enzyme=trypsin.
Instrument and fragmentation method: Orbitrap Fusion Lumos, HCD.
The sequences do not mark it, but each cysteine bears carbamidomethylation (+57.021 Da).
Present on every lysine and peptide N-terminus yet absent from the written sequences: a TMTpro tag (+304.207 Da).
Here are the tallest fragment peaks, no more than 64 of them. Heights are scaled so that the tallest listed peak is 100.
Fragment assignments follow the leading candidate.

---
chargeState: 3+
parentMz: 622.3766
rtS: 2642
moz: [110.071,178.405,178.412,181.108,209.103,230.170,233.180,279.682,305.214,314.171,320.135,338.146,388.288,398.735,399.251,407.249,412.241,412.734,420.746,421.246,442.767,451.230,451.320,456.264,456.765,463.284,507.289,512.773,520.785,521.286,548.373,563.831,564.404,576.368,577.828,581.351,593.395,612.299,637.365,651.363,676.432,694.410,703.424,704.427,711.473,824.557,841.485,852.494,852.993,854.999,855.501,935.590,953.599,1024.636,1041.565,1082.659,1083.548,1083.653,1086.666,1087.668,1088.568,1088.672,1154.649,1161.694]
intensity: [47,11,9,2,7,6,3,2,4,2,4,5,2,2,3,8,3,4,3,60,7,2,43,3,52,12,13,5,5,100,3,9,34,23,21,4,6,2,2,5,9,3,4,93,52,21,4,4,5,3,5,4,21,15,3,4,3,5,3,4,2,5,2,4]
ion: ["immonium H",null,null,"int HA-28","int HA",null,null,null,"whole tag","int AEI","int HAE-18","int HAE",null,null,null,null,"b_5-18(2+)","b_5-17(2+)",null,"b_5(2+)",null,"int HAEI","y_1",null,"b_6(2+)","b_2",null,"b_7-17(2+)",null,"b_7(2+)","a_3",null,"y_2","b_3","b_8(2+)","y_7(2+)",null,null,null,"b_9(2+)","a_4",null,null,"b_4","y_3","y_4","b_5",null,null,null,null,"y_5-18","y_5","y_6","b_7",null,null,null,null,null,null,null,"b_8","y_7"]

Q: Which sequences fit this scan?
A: GTLQHAEIFLK
Probability: 0.99

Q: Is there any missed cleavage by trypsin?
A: None present.

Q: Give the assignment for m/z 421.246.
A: The annotation at m/z 421.246 is b_5(2+), which stands for the first 5 residues (GTLQH), charge 2+.

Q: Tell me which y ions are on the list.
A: y1, y2, y3, y4, y5, y6 and y7.